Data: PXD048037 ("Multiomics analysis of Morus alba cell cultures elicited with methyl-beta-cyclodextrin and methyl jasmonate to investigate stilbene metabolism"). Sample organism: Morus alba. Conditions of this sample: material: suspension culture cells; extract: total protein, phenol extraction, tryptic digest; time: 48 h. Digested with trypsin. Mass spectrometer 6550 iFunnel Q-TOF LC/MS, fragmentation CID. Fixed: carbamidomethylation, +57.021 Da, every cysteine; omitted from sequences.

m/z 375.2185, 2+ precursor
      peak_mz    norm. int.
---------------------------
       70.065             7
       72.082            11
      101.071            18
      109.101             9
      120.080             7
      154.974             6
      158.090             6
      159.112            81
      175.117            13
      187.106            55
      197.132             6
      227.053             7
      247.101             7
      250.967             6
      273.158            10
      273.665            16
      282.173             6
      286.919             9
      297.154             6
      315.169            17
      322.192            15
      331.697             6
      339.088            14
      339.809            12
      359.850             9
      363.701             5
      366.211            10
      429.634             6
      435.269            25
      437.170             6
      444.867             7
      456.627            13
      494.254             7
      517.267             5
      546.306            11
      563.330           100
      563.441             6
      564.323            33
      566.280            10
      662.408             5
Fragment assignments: 175.117 -> y1 | 322.192 -> y2 | 435.269 -> y3 | 662.408 -> y6 | 331.697 -> y6 2+ | 315.169 -> b4 | 158.090 -> y1-NH3 | 297.154 -> b4-H2O | 366.211 -> precursor-H2O 2+ | 72.082 -> immonium V | 120.080 -> immonium F
Assignment: SGAVLFR
Assignment confidence: 35%
Close rivals: VSAGIFR 20%; GLGSLFR 5%
Another sequence also explains some of the peaks.